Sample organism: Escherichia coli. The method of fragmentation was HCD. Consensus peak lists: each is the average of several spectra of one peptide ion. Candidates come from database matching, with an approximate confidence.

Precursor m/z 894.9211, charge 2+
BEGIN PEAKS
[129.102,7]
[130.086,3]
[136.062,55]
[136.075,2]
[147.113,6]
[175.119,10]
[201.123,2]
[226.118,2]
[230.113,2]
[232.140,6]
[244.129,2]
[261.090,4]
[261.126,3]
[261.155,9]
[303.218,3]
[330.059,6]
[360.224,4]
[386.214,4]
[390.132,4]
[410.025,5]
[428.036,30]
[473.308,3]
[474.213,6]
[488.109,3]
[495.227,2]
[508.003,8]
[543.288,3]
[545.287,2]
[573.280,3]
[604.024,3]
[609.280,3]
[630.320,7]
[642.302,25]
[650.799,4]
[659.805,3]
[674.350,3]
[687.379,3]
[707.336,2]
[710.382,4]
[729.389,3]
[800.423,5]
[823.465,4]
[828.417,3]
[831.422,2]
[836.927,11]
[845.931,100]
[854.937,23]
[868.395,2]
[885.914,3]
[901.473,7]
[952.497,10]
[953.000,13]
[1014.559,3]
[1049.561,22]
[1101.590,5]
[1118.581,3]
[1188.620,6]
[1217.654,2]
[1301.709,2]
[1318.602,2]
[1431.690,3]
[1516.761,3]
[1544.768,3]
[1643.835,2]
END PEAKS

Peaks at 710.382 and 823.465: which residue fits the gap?
The two peaks differ by 113.083; this matches leucine or isoleucine (L/I), residue mass 113.084.

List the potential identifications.
1. GMERVS(ph)PEIFSTSLR, probability 0.99

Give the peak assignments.
y1: 175.12
int SL: 201.12
int ME: 261.09
int IF: 261.16
b4: 474.21
a5: 545.29
b5: 573.28
b6-H3PO4: 642.30
y12-H3PO4++: 687.38
y6: 710.38
y7: 823.47
precursor-H3PO4++: 845.93
b8-H3PO4: 868.40
precursor-H2O++: 885.91
y9: 1049.56
y10-H3PO4: 1118.58
y11-H3PO4: 1217.65

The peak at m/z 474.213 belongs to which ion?
m/z: 474.213 | Ion: b4 | Description: the first 4 residues (GMER), charge 1+